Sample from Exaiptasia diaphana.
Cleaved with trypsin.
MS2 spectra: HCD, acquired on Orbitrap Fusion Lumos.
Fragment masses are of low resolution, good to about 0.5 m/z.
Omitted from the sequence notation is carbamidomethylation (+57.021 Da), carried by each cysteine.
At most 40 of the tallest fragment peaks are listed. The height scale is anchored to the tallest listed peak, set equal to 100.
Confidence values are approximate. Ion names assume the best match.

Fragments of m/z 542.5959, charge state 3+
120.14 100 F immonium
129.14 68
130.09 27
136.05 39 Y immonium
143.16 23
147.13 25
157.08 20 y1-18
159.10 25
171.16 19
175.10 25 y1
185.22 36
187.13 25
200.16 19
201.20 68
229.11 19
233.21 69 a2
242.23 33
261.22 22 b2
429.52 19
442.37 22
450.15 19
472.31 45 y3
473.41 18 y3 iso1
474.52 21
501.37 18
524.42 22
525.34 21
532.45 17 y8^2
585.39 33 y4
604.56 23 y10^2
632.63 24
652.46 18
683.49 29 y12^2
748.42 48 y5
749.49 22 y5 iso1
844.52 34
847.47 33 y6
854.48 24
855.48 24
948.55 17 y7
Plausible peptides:
1) FLTGSGN[+0.9840]TVYLHCR (confidence 0.95)
Explained intensity: 46%
From protein: ZP domain-containing protein (A0A913X4J0)
Position in protein: 252-265
Observed mass: 1624.766 Da
Residues whose order the peaks leave open: F1-L2, T3-G4, S5-G6, H12-C13